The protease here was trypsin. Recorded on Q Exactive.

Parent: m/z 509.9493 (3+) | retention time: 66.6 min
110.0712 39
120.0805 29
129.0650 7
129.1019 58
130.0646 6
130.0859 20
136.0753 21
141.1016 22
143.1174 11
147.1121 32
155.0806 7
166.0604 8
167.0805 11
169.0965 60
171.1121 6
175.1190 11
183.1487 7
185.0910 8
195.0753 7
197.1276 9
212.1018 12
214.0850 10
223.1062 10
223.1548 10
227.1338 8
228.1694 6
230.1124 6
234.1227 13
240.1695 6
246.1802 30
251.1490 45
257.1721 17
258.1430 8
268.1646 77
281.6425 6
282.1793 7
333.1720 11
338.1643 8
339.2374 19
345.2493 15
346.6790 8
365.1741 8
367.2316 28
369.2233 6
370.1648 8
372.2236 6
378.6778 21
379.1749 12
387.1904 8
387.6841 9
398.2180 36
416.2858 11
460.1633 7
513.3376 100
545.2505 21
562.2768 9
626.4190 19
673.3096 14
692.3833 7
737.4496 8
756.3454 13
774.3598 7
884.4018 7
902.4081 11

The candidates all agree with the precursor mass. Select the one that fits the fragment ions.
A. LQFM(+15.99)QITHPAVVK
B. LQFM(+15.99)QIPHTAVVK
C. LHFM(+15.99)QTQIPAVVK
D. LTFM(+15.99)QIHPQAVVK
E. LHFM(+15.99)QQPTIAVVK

Option C, LHFM(+15.99)QTQIPAVVK. How many b and y ions match? 6 for A, 4 for B, 14 for C, 4 for D and 8 for E.

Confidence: 99%
Labelled peaks:
513.34 → y5
268.16 → internal PAV
169.10 → internal PA
129.10 → y1-H2O
251.15 → b2
110.07 → H immonium
398.22 → b3
147.11 → y1
246.18 → y2
120.08 → F immonium
367.23 → internal PAVV
141.10 → internal PA-CO
545.25 → b4
378.68 → b6-H2O++
130.09 → y1-NH3
626.42 → y6
257.17 → y5++
345.25 → y3
673.31 → b5
756.35 → b6-H2O
212.10 → internal QT-H2O
379.17 → b6-NH3++
902.41 → b7
416.29 → y4
143.12 → internal AV-CO
223.15 → a2
387.68 → b6++
737.45 → y7-NH3
884.40 → b7-H2O
282.18 → internal IPA
774.36 → b6
230.11 → internal QT
171.11 → internal AV
228.17 → y2-H2O